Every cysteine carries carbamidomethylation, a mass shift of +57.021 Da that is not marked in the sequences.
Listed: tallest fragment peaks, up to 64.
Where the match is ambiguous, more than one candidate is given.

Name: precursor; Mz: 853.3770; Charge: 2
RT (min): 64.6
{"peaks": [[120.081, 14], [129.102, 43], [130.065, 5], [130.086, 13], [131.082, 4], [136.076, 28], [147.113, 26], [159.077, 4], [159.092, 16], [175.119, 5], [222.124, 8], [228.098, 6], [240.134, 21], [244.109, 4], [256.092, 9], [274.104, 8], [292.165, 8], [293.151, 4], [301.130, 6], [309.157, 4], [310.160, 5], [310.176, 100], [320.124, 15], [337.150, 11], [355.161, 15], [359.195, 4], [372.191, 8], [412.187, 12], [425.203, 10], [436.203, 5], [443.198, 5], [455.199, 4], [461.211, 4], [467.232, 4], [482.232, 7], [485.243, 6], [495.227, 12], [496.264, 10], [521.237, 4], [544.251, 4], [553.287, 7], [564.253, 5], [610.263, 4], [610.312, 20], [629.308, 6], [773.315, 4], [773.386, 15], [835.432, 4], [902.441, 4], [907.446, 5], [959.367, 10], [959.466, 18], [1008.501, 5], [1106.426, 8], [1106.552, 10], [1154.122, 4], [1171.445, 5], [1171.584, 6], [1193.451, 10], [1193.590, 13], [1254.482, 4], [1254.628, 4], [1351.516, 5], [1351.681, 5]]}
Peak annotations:
- Imm-F, 120.08
- y1-18, 129.10
- y1-17, 130.09
- internal-GT-28, 131.08
- Imm-Y, 136.08
- y1, 147.11
- internal-GT, 159.08
- Imm-W, 159.09
- b2-18, 222.12
- b2, 240.13
- internal-GW, 244.11
- internal-DGT-18, 256.09
- internal-DGT, 274.10
- y2-18, 292.17
- y2-17, 293.15
- internal-GGW, 301.13
- y2, 310.18
- b3-18, 337.15
- b3, 355.16
- b4, 412.19
- y7-17^2, 443.20
- b5-18, 495.23
- y3, 496.26
Proposed peptide: [Gln->pyro-Glu]-QKDGTSFGEYGGWYK
Probability correct: 99%
Modified residues: cyclisation to pyroglutamate on the N-terminus
Elemental formula: C79H104N18O25
Error: -1.5 ppm
Share of listed intensity explained: 58%
Backbone bonds with an ion: 6 of 14
Protein: Kinesin light chain 1 (KLC1, Q07866)
Protein's organism: Homo sapiens

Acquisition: organism=Homo sapiens. Sample details: clinical group: histologically normal; time: adult; material: frontal cortex; extract: basic reversed-phase peptide fractionation; method: basic reversed-phase fractionation, LTQ Orbitrap Elite; fraction: 18. The proteins had been digested by trypsin. Fragmentation technique: HCD.